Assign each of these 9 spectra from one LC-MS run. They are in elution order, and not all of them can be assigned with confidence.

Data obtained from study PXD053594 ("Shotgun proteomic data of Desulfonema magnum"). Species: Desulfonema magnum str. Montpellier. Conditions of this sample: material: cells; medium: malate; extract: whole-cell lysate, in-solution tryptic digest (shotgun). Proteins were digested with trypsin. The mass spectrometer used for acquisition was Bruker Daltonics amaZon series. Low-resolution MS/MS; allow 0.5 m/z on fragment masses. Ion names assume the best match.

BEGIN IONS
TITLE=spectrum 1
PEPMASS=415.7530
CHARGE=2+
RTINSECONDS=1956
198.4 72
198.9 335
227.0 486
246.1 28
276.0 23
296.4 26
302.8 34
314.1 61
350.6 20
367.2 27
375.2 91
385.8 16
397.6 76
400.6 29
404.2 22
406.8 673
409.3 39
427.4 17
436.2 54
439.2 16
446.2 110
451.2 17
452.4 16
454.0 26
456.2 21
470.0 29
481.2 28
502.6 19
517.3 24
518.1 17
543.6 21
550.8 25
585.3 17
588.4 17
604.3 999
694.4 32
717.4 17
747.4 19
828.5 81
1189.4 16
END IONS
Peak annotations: [(198.9, "a2"), (227.0, "b2"), (246.1, "y2"), (302.8, "y5^2"), (314.1, "b3"), (406.8, "precursor-H2O^2"), (470.0, "b4"), (517.3, "y4"), (585.3, "b5"), (604.3, "y5")]
Top hit: LISRDAR, probability 45%; alternatively LLGLGTEK, probability 5%

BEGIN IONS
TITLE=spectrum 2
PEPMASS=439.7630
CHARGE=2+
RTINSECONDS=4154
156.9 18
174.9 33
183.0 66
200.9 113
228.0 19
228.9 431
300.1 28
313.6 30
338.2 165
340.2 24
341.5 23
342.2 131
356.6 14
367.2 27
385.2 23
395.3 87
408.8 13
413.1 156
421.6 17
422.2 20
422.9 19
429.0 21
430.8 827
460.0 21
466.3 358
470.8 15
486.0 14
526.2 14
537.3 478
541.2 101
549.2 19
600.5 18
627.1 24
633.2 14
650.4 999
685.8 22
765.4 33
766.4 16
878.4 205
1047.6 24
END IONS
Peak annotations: [(174.9, "y1"), (200.9, "a2"), (228.9, "b2"), (300.1, "b3"), (338.2, "y2"), (385.2, "a4"), (395.3, "b4-H2O"), (413.1, "b4"), (430.8, "precursor-H2O^2"), (466.3, "y3"), (541.2, "b5"), (650.4, "y5")]
Top hit: VEALKYR, probability 65%

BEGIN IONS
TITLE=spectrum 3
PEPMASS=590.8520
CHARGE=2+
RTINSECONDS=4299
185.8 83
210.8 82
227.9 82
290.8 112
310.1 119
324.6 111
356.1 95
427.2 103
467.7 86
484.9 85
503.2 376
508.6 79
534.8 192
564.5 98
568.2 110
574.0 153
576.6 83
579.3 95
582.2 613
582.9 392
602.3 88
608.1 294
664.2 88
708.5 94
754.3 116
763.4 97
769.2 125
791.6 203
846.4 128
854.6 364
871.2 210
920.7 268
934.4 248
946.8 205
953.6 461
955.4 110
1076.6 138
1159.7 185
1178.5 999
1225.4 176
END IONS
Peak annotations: [(503.2, "y4"), (508.6, "b9-H2O^2"), (582.2, "precursor-H2O^2"), (791.6, "b7"), (854.6, "y7"), (920.7, "b8"), (953.6, "y8")]
Top hit: NIVTHIIENK, probability 75%

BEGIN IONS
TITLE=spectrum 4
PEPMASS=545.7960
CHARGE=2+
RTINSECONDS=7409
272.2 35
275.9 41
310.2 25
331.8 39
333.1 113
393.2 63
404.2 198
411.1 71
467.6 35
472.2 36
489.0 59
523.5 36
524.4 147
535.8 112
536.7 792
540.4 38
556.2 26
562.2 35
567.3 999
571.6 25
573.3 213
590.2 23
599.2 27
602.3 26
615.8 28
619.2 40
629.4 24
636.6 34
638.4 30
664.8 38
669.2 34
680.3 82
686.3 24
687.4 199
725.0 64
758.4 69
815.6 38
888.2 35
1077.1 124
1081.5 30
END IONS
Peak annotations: [(333.1, "y3"), (393.2, "b4-H2O"), (404.2, "y4"), (411.1, "b4"), (524.4, "b5"), (536.7, "precursor-H2O^2"), (567.3, "y5"), (680.3, "y6"), (687.4, "b6"), (758.4, "b7"), (815.6, "b8")]
Top hit: [Gln->pyro-Glu]-QVSILYAGTR, probability 99%
Theoretical neutral mass: 1089.5819 Da | Precursor error: -4.0 ppm | Share of listed intensity explained: 68%

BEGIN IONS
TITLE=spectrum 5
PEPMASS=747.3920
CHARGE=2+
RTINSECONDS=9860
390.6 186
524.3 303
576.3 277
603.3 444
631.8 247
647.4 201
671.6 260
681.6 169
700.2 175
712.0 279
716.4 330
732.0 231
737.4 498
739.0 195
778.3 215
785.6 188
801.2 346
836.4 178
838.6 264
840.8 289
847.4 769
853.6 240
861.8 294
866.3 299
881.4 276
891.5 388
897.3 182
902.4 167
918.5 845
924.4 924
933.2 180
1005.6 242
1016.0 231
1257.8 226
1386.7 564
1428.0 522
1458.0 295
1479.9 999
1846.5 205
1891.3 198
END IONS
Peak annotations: [(576.3, "b5"), (603.3, "y5"), (647.4, "b6"), (716.4, "y6"), (778.3, "b7"), (847.4, "y7"), (891.5, "b8"), (918.5, "y8")]
Top hit: FLDSLAMIDLVEK, probability 90%
Theoretical neutral mass: 1492.7847 Da | Precursor error: -10.2 ppm | Share of listed intensity explained: 26%

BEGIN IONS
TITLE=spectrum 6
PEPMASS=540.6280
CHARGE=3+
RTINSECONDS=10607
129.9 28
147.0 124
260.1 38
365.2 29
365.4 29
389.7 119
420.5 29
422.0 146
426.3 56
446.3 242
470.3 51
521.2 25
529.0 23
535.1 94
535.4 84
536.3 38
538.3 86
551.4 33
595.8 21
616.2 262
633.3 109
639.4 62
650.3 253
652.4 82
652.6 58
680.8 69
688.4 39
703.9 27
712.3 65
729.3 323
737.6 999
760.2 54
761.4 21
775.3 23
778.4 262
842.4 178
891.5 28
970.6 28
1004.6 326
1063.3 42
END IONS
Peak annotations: [(147.0, "y1"), (260.1, "y2"), (365.4, "b7^2"), (389.7, "y7^2"), (422.0, "b8^2"), (446.3, "y8^2"), (535.4, "y5"), (536.3, "y5 13C"), (538.3, "y10^2"), (616.2, "b6"), (633.3, "y6-NH3"), (639.4, "y12^2"), (650.3, "y6"), (652.4, "b12^2"), (680.8, "b13^2"), (703.9, "y13^2"), (712.3, "b7-NH3"), (729.3, "b7"), (737.6, "b14^2"), (778.4, "y7"), (842.4, "b8"), (891.5, "y8"), (970.6, "b9"), (1004.6, "y9")]
Top hit: VNEMAALLQDFAGLK, probability 99%
Theoretical neutral mass: 1618.8389 Da | Precursor error: +14.4 ppm | Share of listed intensity explained: 86%

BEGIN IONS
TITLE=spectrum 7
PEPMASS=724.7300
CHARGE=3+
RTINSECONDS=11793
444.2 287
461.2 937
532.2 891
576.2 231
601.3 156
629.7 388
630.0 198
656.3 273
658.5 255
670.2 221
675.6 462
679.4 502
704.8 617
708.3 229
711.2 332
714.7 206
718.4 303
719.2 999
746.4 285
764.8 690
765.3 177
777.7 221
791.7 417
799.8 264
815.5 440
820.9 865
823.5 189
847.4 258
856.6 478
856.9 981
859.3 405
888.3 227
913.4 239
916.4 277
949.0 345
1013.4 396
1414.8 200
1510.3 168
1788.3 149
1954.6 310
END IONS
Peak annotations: [(444.2, "y4-NH3"), (461.2, "y4"), (532.2, "y5"), (629.7, "b12^2"), (670.2, "b13-H2O^2"), (679.4, "b13^2"), (708.3, "b14^2"), (746.4, "b7"), (764.8, "b15^2"), (815.5, "y8"), (820.9, "b16^2"), (847.4, "b17-H2O^2"), (856.9, "b17^2"), (859.3, "b8"), (913.4, "b18^2"), (949.0, "y19^2"), (1414.8, "b14")]
Top hit: FEGDPAEITAQVVGLLANEAK, probability 90%
Theoretical neutral mass: 2171.1110 Da | Precursor error: +26.3 ppm | Share of listed intensity explained: 53%

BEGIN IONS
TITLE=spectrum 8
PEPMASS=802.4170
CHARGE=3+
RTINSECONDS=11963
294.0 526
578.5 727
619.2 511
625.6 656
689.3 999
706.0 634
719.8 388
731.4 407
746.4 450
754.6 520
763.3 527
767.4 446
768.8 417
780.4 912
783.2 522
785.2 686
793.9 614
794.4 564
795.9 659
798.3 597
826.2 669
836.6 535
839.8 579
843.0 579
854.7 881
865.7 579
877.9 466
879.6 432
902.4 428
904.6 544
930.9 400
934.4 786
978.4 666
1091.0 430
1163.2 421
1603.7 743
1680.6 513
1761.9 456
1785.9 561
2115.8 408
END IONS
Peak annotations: no ion series assigned
Top hit: unassigned

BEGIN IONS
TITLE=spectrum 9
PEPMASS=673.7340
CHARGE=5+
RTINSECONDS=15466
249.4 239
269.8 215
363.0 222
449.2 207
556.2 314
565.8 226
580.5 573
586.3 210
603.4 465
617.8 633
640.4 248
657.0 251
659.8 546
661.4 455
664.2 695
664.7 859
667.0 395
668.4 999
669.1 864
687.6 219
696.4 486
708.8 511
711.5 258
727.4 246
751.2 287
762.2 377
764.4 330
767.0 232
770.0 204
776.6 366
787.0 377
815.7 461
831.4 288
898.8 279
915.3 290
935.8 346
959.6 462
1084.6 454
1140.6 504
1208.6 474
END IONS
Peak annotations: no ion series assigned
Top hit: no reliable match